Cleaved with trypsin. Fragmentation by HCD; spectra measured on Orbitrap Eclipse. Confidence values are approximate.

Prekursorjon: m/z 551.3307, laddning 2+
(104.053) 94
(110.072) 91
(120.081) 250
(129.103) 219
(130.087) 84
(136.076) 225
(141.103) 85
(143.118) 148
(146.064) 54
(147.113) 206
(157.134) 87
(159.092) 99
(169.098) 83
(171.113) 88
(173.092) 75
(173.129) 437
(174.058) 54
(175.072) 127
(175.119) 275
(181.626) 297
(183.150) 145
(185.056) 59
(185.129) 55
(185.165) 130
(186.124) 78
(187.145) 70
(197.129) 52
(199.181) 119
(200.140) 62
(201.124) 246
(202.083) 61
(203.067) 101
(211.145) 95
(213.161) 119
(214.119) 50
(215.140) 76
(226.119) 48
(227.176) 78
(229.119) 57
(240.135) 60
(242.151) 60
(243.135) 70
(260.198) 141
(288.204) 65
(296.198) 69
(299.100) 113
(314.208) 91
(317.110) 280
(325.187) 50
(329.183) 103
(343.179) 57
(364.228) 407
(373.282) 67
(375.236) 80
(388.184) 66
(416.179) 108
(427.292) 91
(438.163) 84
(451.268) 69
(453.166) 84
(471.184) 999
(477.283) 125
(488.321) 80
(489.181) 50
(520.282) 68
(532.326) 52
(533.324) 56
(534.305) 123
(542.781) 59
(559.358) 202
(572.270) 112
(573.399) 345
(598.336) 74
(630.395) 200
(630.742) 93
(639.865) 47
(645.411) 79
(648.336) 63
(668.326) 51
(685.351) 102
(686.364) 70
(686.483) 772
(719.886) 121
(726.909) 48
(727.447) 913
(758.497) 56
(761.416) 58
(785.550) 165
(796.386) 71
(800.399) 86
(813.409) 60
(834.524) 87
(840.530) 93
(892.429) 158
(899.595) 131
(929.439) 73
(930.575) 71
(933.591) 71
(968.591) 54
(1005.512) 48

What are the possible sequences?
DSNVLSIIIK
Confidence: 0.99

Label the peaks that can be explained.
* 129.10 = y1-H2O
* 130.09 = y1-NH3
* 147.11 = y1
* 175.07 = a2
* 185.06 = b2-H2O
* 203.07 = b2
* 260.20 = y2
* 296.20 = internal LSI-H2O
* 299.10 = b3-H2O
* 314.21 = internal LSI
* 317.11 = b3
* 373.28 = y3
* 388.18 = a4
* 416.18 = b4
* 427.29 = internal LSII
* 573.40 = y5
* 686.48 = y6
* 785.55 = y7
* 899.60 = y8
Apparently also in the isolation window: SLEQNIQLPAALLSR [z=3] - y1 175.12, b2 201.12, y3 375.24, y4 488.32, y5 559.36, b5 572.27, y6 630.40, b6 685.35, y7 727.45, b7 813.41, y8 840.53, y9 968.59